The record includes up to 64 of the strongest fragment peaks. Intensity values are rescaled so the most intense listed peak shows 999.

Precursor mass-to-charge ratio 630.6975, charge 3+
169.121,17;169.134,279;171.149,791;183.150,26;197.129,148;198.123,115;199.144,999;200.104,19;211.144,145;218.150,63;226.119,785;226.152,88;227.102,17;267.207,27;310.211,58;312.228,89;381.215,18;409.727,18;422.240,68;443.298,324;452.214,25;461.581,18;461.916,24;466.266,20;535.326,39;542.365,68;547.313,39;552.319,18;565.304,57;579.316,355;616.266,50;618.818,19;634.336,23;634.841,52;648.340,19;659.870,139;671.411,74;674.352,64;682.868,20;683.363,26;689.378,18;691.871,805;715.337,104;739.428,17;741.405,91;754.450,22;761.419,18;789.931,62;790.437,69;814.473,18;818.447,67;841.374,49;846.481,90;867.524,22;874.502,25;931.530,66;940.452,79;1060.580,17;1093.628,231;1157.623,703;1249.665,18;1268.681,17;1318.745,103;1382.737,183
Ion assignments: 169.134: int. PV-28, 171.149: a2, 183.150: int. LP-28, 197.129: int. PV, 198.123: int. PQ-28, 199.144: b2, 211.144: int. LP, 218.150: y2, 226.119: int. PQ, 227.102: int. PE, 310.211: int. VLP, 312.228: b3, 409.727: y7(2+), 422.240: int. PVPQ, 443.298: y4, 452.214: int. PQPE, 466.266: y8(2+), 542.365: y5, 547.313: y10-64(2+), 579.316: y10(2+), 616.266: int. PEIM(ox)E, 634.336: y11-18(2+), 648.340: int. PVPQPE, 659.870: y12-64(2+), 671.411: y6, 682.868: y12-18(2+), 683.363: y12-17(2+), 691.871: y12(2+), 715.337: int. PEIM(ox)EV, 741.405: y13(2+), 754.450: y7-64, 789.931: y14(2+), 790.437: y14(2+)+i, 814.473: y15-64(2+), 818.447: y7, 846.481: y15(2+), 931.530: y8, 1060.580: y9, 1093.628: y10-64, 1157.623: y10, 1318.745: y12-64, 1382.737: y12
Proposed sequence: VVLPVPQPEIM(ox)EVPKAK
How sure: 0.99
Alternatives: nothing close
Elemental formula: C87H148N20O24S
Calculated monoisotopic mass: 1889.0696 Da
Error: +0.6 ppm
Intensity explained: 91%
Cleavages seen: 12 of 16
Protein: Beta-casein (CSN2, P05814)

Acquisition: The sample under study is from Homo sapiens. Ion dissociation was performed by HCD.